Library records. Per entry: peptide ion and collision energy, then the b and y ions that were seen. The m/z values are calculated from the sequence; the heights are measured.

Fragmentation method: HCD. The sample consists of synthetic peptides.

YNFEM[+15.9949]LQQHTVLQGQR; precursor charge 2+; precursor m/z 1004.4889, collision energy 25
(175.119, 30) y1,(360.199, 64) y3,(488.258, 55) y4,(601.342, 76) y5,(700.410, 40) y6,(727.880, 55) y12 2+,(792.402, 25) y13 2+,(801.458, 81) y7,
(814.344, 28) b6,(865.936, 79) y14 2+,(922.957, 23) y15 2+,(938.517, 100) y8,(1066.575, 82) y9,(1070.461, 24) b8,(1194.634, 58) y10,(1207.520, 35) b9,
(1307.718, 28) y11,(1308.568, 30) b10,(1407.636, 59) b11,(1520.720, 44) b12,(1648.779, 24) b13

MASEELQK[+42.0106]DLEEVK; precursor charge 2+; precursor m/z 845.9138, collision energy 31
(147.113, 51) y1,(203.085, 80) b2,(246.181, 59) y2,(290.117, 42) b3,(375.224, 39) y3,(419.159, 20) b4,(504.266, 50) y4,(515.774, 5) y8 2+,
(548.202, 24) b5,(572.316, 9) y9 2+,(617.350, 55) y5,(661.286, 12) b6,(732.377, 83) y6,(789.345, 7) b7,(902.483, 100) y7,(959.450, 4) b8,
(1030.542, 70) y8,(1074.477, 4) b9,(1143.626, 67) y9,(1272.668, 35) y10,(1401.711, 13) y11,(1488.743, 21) y12,(1559.780, 5) y13

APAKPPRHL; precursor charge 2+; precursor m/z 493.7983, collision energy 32
(169.097, 21) b2,(240.134, 10) b3,(269.161, 2) y2,(310.187, 5) y5 2+,(368.229, 5) b4,(374.235, 5) y6 2+,(425.262, 3) y3,(428.251, 2) b8 2+,
(458.280, 15) y8 2+,(522.315, 6) y4,(619.367, 100) y5,(747.462, 11) y6,(818.500, 21) y7,(915.552, 2) y8

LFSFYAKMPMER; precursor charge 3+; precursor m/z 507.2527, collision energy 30
(175.119, 17) y1,(261.160, 26) b2,(266.631, 9) y4 2+,(348.192, 5) b3,(396.199, 8) y6 2+,(431.717, 8) y7 2+,(435.202, 6) y3,(513.249, 36) y8 2+,
(532.255, 97) y4,(586.783, 21) y9 2+,(630.299, 100) y10 2+,(663.295, 67) y5,(703.833, 52) y11 2+,(729.361, 5) b6,(791.390, 46) y6,(862.427, 49) y7,
(1025.491, 25) y8,(1172.559, 1) y9

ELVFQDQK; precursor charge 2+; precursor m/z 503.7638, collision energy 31
(147.113, 7) y1,(243.134, 31) b2,(275.171, 24) y2,(333.166, 6) y5 2+,(342.202, 3) b3,(382.701, 3) y6 2+,(390.198, 28) y3,(518.257, 31) y4,
(665.325, 100) y5,(764.394, 51) y6,(877.478, 3) y7